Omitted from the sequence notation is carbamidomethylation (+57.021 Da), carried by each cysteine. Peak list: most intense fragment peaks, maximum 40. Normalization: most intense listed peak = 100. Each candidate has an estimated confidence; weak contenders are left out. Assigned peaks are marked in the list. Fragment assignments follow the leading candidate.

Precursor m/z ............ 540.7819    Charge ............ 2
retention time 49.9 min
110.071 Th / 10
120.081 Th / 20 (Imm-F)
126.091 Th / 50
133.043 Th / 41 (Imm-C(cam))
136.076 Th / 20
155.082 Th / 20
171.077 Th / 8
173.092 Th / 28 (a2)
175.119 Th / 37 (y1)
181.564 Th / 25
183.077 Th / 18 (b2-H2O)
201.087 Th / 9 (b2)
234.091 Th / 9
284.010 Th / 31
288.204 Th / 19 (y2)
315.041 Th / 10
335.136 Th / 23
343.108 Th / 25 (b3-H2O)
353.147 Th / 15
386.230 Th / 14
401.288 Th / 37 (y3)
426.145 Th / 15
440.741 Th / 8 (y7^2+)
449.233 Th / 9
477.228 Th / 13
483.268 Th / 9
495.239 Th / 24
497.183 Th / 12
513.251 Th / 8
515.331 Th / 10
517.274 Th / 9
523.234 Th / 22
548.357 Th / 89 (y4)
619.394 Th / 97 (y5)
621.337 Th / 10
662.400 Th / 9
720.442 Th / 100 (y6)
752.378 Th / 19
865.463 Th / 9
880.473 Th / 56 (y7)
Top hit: EACTAFLIR (prob. 99%)
Modified residues: only the fixed ones; Chemical formula: C47H77N13O14S; Theoretical neutral mass: 1079.5434 Da; Precursor mass error: +5.4 ppm; Matched intensity: 59%; Cleavages seen: 7 of 8; Source protein: SAGA complex/NuA4 acetyltransferase complex subunit TRA1 (TRA1, P38811); Position in protein: 2094-2102; Protein's organism: Saccharomyces cerevisiae

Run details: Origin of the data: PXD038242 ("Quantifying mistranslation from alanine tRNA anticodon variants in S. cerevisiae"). The sample material stems from Saccharomyces cerevisiae. Sample conditions: material: cells; medium: medium lacking leucine and uracil. Digestion was done with trypsin. Instrument: Orbitrap Eclipse; fragmentation: HCD.